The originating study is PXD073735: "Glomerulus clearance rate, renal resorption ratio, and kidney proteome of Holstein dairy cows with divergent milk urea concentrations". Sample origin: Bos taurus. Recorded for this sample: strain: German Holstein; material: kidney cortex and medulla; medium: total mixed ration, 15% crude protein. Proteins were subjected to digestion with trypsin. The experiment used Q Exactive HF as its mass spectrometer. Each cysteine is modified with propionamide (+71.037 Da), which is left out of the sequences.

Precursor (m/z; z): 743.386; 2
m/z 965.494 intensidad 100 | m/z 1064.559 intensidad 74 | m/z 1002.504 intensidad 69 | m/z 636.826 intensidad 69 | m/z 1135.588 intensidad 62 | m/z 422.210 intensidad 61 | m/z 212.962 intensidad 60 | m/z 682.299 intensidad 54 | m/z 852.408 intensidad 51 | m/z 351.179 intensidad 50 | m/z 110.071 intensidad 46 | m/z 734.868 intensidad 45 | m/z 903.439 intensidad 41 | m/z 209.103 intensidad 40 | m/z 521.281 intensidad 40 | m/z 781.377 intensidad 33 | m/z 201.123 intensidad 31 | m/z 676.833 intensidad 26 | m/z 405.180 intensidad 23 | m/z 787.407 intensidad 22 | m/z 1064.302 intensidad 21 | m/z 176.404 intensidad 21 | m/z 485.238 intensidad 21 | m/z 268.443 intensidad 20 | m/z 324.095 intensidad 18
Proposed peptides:
1. VNHAVLAVGYGEEK	99%
Molecular formula: C66H104N18O21
Monoisotopic mass: 1484.7623 Da
Intensity explained: 66%
Backbone bonds with an ion: 7 of 13
Protein's organism: Bos taurus
Neutral mass: 1484.757 Da
Order not fixed by the main ion series: V1-N2, G9-K14
Assigned peaks: 682.299: y6, 781.377: y7, 852.408: y8, 965.494: y9, 1064.559: y10, 1135.588: y11, 636.826: y12++, 351.179: b3, 422.210: b4, 521.281: b5, 734.868: prec-NH3++, 209.103: internal-HA, 110.071: Imm-H